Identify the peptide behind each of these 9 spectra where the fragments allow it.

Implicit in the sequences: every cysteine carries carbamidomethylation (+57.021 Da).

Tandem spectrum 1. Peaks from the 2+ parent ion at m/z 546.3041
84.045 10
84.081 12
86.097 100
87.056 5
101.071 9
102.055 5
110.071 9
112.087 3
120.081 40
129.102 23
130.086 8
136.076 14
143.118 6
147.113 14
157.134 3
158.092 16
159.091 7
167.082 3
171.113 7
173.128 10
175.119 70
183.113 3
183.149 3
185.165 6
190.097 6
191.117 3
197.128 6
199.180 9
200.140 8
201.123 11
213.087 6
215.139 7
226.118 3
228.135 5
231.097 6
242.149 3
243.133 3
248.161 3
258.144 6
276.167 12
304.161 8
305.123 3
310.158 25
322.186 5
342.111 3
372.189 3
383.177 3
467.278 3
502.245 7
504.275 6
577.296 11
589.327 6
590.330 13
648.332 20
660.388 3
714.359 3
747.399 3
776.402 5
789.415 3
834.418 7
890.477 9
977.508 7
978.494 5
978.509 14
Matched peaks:
86.097 imm L/I
175.119 y1
120.081 imm F
158.092 y1-NH3
978.509 y8 iso1
201.123 b2
173.128 a2
84.045 imm E-H2O
101.071 imm Q
890.477 y7
215.139 internal EI-CO
977.508 y8
231.097 internal TE
213.087 internal TE-H2O
322.186 y2
102.055 imm E
660.388 y5
226.118 internal PQ
243.133 internal EI
112.087 imm R-NH3
183.113 b2-H2O
789.415 y6
Shortlist:
1) ISTEIPQFR isolated at M+1 (confidence 0.65)
Neutral mass: 1090.594 Da (M+1 peak)

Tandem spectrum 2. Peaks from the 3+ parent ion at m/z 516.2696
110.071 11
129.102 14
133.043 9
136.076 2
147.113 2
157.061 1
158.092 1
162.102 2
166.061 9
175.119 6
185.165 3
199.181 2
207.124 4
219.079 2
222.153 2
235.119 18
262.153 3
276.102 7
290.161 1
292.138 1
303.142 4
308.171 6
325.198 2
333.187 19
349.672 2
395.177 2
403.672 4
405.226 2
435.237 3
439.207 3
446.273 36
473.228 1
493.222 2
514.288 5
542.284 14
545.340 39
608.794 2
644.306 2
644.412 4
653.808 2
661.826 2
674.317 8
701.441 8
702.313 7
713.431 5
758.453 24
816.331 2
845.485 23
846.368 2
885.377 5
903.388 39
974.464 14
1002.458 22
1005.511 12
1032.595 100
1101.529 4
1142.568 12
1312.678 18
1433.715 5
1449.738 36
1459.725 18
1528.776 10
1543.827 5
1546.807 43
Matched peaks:
545.340 y5
903.388 b9
1449.738 y14
446.273 y4
758.453 y8
845.485 y9
1002.458 b10
333.187 y3
1312.678 y13
235.119 b2
542.284 b5
974.464 a10
1142.568 y11
1005.511 y10
110.071 imm H
133.043 imm C(cam)
674.317 a6
702.313 b6
175.119 y1
308.171 internal HGL
885.377 b9-H2O
514.288 a5
207.124 a2
1101.529 b11
644.412 y6
262.153 y2
846.368 b8
395.177 b7²⁺
405.226 b4
292.138 b3
158.092 y1-NH3
Shortlist:
1) PHGLHCSGGVVLASR (confidence 0.99)
Modifications: only the fixed ones
Chemical formula: C65H107N23O19S
Share of listed intensity explained: 60%
Neutral mass: 1545.787 Da
Residues whose order the peaks leave open: none

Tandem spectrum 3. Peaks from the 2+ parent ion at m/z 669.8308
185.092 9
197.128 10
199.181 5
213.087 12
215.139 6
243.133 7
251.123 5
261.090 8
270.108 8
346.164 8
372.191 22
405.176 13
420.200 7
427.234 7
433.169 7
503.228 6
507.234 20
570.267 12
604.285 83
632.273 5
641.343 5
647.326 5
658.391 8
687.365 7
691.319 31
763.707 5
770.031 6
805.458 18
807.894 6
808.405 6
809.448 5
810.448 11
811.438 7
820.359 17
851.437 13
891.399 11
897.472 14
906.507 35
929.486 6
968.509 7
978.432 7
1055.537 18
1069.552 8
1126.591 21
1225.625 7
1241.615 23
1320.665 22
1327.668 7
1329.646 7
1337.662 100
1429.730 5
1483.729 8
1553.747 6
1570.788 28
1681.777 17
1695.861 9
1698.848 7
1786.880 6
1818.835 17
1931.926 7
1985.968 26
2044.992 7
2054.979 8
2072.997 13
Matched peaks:
906.507 y7
1241.615 y10
1126.591 y9
805.458 y6
405.176 a4
213.087 b2
185.092 a2
270.108 b3
1069.552 y8
658.391 y5
433.169 b4
Shortlist:
1) PDGYTFELIQR (confidence 0.99)
Modifications: none
Chemical formula: C61H91N15O19
Share of listed intensity explained: 19%
Neutral mass: 1337.647 Da
Residues whose order the peaks leave open: E7-R11

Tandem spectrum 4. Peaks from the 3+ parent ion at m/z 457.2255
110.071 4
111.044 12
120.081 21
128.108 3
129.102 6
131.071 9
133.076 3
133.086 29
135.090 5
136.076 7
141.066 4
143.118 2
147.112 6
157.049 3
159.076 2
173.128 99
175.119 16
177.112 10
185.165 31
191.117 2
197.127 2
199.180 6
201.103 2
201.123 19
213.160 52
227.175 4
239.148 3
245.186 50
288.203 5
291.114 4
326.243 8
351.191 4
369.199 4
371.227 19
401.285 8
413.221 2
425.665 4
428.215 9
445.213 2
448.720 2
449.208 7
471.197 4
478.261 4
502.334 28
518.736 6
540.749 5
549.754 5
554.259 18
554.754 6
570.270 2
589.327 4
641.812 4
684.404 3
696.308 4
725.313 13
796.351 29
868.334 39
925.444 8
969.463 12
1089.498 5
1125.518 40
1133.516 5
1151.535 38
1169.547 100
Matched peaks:
1169.547 y11
173.128 a2
868.334 b9
1151.535 y11-H2O
502.334 y4
201.123 b2
175.119 y1
969.463 y9
428.215 y12³⁺
401.285 y3
199.180 internal LL-CO
288.203 y2
549.754 y10²⁺
540.749 y10-H2O²⁺
227.175 internal LL
641.812 y12²⁺
Shortlist:
1) SIAESGGIDTLLR and a calcium ion in place of two protons (+37.947 Da), position not fixed by the fragments (confidence 0.90)
Neutral mass: 1368.655 Da

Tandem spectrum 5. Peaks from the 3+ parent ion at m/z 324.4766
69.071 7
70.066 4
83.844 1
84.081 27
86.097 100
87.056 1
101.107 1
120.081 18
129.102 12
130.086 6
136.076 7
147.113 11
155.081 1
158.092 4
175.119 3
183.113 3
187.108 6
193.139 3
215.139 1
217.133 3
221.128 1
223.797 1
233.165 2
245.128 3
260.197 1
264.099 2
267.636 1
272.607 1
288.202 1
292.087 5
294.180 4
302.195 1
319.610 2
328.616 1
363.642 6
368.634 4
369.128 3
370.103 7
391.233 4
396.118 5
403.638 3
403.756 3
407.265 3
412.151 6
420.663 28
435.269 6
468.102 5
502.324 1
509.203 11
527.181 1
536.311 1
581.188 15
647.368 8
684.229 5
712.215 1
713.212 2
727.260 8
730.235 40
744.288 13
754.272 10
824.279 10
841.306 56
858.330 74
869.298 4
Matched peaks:
86.097 imm L/I
858.330 y7
841.306 y7-NH3
420.663 y7-H2O²⁺
84.081 imm K-NH3
120.081 imm F
581.188 b5
744.288 y6
129.102 y1-H2O
147.113 y1
727.260 y6-NH3
363.642 y6-H2O²⁺
130.086 y1-NH3
468.102 internal NAED(ca)
70.066 imm P
391.233 y3
294.180 y2
217.133 internal PF-CO
245.128 internal PF
272.607 y4²⁺
527.181 y4-NH3
101.107 imm K
87.056 imm N
328.616 y5-NH3²⁺
Shortlist:
1) INAEDPFK + a calcium ion in place of two protons (+37.947 Da) (site open) (confidence 0.90)
Neutral mass: 970.408 Da

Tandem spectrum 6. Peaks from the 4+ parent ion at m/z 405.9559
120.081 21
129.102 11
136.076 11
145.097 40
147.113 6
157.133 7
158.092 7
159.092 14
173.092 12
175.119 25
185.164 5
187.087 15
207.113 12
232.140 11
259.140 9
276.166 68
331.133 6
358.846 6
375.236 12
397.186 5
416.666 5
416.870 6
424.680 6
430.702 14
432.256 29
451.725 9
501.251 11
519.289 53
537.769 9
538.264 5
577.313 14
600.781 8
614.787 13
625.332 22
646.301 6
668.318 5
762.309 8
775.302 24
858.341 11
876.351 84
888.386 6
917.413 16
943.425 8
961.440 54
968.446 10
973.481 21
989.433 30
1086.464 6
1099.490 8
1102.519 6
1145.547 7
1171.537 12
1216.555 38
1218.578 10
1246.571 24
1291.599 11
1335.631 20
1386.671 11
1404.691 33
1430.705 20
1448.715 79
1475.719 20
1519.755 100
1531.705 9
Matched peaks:
1519.755 y14
876.351 b8
1448.715 y13
276.166 y2
961.440 a9
519.289 y5
145.097 a2
989.433 b9
432.256 y4
175.119 y1
1246.571 b12
1335.631 y12
1430.705 y13-H2O
614.787 b12-H2O²⁺
1171.537 b11-H2O
375.236 y3
173.092 b2
858.341 b8-H2O
1218.578 a12
259.140 y2-NH3
762.309 b7
158.092 y1-NH3
416.870 y11³⁺
1102.519 b10
668.318 y12²⁺
Shortlist:
1) TALSHVDNLISGVTR with a calcium ion in place of two protons (+37.947 Da) (unlocalised) (confidence 0.90)
Neutral mass: 1619.794 Da

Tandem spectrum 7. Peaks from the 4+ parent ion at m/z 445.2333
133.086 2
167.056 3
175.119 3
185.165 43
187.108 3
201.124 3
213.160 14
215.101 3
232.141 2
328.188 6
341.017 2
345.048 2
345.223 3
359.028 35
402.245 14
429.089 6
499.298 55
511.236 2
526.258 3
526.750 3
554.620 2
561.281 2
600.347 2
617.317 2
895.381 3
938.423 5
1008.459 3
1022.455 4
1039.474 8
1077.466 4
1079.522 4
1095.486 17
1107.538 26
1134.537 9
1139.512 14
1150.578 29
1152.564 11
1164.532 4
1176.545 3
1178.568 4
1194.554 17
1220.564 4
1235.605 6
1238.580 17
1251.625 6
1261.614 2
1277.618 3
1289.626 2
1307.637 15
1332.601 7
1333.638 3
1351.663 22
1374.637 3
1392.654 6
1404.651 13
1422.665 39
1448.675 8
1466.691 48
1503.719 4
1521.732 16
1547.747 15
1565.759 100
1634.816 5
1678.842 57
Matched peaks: none
Shortlist: no confident match
Neutral mass: 1776.904 Da

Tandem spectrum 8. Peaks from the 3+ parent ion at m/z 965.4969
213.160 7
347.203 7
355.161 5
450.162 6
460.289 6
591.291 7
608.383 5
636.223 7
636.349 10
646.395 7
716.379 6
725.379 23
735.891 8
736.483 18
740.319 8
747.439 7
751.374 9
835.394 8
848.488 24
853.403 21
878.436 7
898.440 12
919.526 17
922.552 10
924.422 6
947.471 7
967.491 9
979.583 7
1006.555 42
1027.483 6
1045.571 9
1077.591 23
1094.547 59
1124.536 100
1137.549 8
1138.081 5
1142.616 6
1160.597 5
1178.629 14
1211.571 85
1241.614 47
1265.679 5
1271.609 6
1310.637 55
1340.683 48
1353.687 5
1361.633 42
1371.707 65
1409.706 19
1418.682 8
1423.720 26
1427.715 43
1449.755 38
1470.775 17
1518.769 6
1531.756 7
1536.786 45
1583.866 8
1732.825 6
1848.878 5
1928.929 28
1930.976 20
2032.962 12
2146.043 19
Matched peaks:
1124.536 y9
1211.571 y10
1371.707 b13
1310.637 y11
1423.720 y12
1470.775 b14
898.440 y7
636.349 y5
922.552 b9
751.374 y6
1583.866 b15
735.891 b14²⁺
979.583 b10
1027.483 y8
450.162 internal GYND
1353.687 b13-H2O
Shortlist:
1) KPGGIIAVWGYNDVIVSPEFDAVQYR isolated at M+1 (confidence 0.99)
Modifications: none
Chemical formula: C135H201N33O38
Share of listed intensity explained: 35%
Neutral mass: 2893.469 Da (M+1 peak)
Residues whose order the peaks leave open: K1-W9, Y11-D13, A22-R26

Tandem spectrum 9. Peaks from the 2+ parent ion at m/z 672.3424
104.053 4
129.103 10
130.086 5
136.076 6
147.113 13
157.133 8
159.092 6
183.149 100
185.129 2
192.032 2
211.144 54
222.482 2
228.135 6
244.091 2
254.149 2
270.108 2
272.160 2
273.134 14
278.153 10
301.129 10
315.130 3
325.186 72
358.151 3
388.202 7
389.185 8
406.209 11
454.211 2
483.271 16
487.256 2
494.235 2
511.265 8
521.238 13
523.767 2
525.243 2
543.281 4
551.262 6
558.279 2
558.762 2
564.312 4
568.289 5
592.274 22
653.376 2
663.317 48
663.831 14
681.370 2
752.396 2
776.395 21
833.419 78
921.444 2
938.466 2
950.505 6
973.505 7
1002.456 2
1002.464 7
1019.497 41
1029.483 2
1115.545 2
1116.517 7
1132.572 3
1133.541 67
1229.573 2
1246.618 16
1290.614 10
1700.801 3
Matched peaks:
183.149 a2
833.419 y8
325.186 b3
1133.541 y10
211.144 b2
663.317 y6
1019.497 y9
592.274 y5
776.395 y7
1246.618 y11
483.271 a4
273.134 internal NW-CO
663.831 precursor-NH3²⁺
147.113 y1
521.238 y4
406.209 y3
278.153 y2
301.129 internal NW
129.103 y1-H2O
511.265 b4
157.133 internal LA-CO
389.185 y3-NH3
1116.517 y10-NH3
1002.464 y9-NH3
388.202 y3-H2O
159.092 imm W
228.135 internal LN
551.262 b5-NH3
130.086 y1-NH3
568.289 b5
104.053 imm M
358.151 internal NWG
315.130 internal ADQ
494.235 b4-NH3
558.762 y10-NH3²⁺
653.376 a6
938.466 b9
185.129 internal LA
244.091 internal DQ
921.444 b9-NH3
681.370 b6
Shortlist:
1) PLNWGLAADQMK (confidence 0.99)
Modifications: none
Chemical formula: C60H94N16O17S
Share of listed intensity explained: 91%
Neutral mass: 1342.670 Da
Residues whose order the peaks leave open: none

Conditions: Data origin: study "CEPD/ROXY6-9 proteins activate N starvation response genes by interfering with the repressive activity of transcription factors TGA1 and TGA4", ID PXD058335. The sample under study is from Arabidopsis thaliana. The peptides result from digestion with trypsin. The data come from Q Exactive HF. Fragment m/z values are singly charged equivalents where a charge could be assigned, and as recorded otherwise.